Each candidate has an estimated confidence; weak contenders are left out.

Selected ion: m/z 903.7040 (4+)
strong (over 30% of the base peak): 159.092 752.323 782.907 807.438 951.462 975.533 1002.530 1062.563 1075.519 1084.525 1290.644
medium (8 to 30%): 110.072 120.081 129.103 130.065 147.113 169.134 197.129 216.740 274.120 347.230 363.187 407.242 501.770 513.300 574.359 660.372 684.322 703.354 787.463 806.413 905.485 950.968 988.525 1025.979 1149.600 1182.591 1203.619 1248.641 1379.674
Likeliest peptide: LGVHPLSCHGWVLGEHGDSSVPVWSGMNVAGVSLK
Estimated confidence: fairly high
Modifications: none | Chemical formula: C161H247N45O46S2 | Calculated mass: 3610.7813 Da | Error: +1.5 ppm | Backbone bonds with an ion: 9 of 34 | Species: Homo sapiens | Precursor neutral mass: 3610.787 Da | Order not shown by the fragments: L1-H4, P5-V21, P22-V23, G26-M27, N28-V29, A30-V32, S33-L34
Peak assignments: 147.11 [y1], 347.23 [y3], 574.36 [y6], 787.46 [y8], 975.53 [y10], 1062.56 [y11], 1248.64 [y12], 407.24 [b4], 1084.53 [b21^2], 1182.59 [b23^2], 129.10 [y1-H2O], 1025.98 [b20-H2O^2], 1075.52 [b21-H2O^2], 110.07 [Imm-H], 159.09 [Imm-W]

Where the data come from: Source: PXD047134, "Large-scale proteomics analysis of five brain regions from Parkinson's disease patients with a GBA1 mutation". Source organism: Homo sapiens. Recorded for this sample: material: brain tissue; clinical group: idiopathic Parkinson's disease. The proteins were cleaved with trypsin. Spectra were acquired by HCD fragmentation; the instrument was Q Exactive HF.